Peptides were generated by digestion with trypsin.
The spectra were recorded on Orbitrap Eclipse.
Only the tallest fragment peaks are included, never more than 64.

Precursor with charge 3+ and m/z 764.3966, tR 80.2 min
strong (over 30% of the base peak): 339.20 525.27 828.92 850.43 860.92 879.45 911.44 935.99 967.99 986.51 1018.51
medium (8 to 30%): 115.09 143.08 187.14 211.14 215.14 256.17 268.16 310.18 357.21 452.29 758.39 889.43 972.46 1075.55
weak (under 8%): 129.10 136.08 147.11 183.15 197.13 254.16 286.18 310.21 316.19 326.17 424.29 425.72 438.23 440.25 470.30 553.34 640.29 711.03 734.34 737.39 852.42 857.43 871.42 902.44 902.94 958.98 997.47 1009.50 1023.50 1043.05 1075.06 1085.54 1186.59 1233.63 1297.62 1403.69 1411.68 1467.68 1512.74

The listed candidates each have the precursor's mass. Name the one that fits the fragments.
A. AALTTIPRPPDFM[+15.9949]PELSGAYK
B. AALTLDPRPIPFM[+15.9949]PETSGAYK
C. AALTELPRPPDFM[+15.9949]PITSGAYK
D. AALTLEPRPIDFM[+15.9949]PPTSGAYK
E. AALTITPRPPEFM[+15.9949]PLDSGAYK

Choice E (AALTITPRPPEFM[+15.9949]PLDSGAYK).

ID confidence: confident
Annotation:
a2	115.09
y1-H2O	129.10
immonium Y	136.08
b2	143.08
y1	147.11
internal PL-CO	183.15
internal LT-CO	187.14
internal LT-H2O	197.13
internal PL	211.14
internal LT	215.14
internal PR	254.16
b3	256.17
internal ALT-H2O	268.16
internal ALT	286.18
y2	310.18
internal TIT	316.19
internal PLD	326.17
b4-H2O	339.20
b4	357.21
y8++	425.72
y4	438.23
b5-H2O	452.29
b5	470.30
y5	525.27
b6-H2O	553.34
y6	640.29
y13++	734.34
p-H2O+++	758.39
y15-CH4SO++	828.92
y8	850.43
y15++	860.92
y16-CH4SO++	879.45
y16-H2O++	902.44
y16-NH3++	902.94
y16++	911.44
y17-CH4SO++	935.99
y17-H2O++	958.98
y17++	967.99
y18-CH4SO++	986.51
y9	997.47
y18-H2O++	1009.50
y18++	1018.51
y19-CH4SO++	1043.05
y19++	1075.06
y19++ M+1	1075.55
y13-CH4SO	1403.69
y13	1467.68